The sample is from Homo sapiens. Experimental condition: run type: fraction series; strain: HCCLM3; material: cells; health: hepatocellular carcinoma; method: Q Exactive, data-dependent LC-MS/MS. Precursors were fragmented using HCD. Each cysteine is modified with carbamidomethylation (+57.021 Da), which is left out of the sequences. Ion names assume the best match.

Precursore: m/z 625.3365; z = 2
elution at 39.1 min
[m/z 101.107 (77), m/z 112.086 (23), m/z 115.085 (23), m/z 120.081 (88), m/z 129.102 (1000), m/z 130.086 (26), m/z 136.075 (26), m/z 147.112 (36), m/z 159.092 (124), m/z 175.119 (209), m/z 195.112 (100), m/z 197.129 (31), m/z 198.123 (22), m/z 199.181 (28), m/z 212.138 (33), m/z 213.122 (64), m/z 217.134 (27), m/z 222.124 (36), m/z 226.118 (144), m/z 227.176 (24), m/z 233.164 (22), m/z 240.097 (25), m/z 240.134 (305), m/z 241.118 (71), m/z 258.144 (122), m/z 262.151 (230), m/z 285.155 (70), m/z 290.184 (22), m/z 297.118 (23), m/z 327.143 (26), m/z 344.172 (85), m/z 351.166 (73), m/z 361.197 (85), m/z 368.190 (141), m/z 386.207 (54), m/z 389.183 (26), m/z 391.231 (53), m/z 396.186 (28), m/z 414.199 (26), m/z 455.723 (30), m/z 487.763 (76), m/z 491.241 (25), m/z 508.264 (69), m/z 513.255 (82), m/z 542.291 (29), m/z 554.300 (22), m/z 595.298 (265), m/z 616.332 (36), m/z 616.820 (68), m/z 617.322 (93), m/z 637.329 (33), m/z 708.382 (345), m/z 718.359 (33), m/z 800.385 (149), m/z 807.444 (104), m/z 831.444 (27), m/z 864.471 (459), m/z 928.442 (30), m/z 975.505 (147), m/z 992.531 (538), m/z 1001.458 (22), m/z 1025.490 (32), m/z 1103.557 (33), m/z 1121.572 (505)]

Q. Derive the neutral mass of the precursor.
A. The neutral mass is 1248.658 Da, from (m/z − 1.00728) × 2.

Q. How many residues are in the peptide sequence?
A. 10 amino acid residues.

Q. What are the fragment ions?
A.
m/z 175.119: y1 +R
m/z 361.197: y2 +W
m/z 508.264: y3 +F
m/z 595.298: y4 +S
m/z 708.382: y5 +L
m/z 807.444: y6 +V
m/z 864.471: y7 +G
m/z 992.531: y8 +Q
m/z 1121.572: y9 +E
m/z 258.144: b2 +KE
m/z 386.207: b3 +Q
m/z 542.291: b5 +GV
m/z 344.172: y2-NH3
m/z 491.241: y3-NH3
m/z 975.505: y8-NH3
m/z 487.763: y8-H2O++
m/z 1103.557: y9-H2O
m/z 240.134: b2-H2O
m/z 241.118: b2-NH3
m/z 368.190: b3-H2O
m/z 101.107: a1
m/z 616.332: parent-H2O++
m/z 616.820: parent-NH3++
m/z 285.155: internal QGV
m/z 414.199: internal EQGV
m/z 112.086: Imm-R-NH3
m/z 120.081: Imm-F
m/z 159.092: Imm-W
m/z 617.322: parent-NH3++ isotope

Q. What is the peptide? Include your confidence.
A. KEQGVLSFWR (confident, 99%)

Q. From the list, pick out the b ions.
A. b2, b3 and b5.

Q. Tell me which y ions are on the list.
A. y1, y2, y3, y4, y5, y6, y7, y8 and y9.

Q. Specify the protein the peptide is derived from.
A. ADP/ATP translocase 2 (SLC25A5, P05141), residues 63 to 72; it is shared, with other genes numbering 1.

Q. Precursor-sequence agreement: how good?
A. Theoretical m/z = 625.3380, thus error = -2.4 ppm.